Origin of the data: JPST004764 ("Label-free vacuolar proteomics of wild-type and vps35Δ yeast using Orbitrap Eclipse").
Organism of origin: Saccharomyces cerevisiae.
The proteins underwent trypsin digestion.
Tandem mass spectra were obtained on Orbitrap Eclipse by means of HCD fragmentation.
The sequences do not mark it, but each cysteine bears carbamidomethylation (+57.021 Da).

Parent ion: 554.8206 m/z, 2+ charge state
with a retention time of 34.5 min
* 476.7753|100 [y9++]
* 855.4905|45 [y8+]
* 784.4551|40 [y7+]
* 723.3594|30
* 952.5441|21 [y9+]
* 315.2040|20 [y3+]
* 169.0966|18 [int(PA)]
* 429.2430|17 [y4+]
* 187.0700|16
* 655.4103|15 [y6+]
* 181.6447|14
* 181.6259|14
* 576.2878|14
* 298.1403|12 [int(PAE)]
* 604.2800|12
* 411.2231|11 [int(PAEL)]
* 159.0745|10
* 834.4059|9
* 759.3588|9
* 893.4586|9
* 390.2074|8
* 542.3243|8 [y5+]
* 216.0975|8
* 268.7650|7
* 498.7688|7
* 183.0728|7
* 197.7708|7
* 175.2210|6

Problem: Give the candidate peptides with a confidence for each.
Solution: {"GVPAELLNPAK": "99%"}

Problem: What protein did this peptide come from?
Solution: Phosphoenolpyruvate carboxykinase (ATP) (PCK1, P10963), residues 496 to 506.

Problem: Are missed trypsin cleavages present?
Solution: Zero missed sites.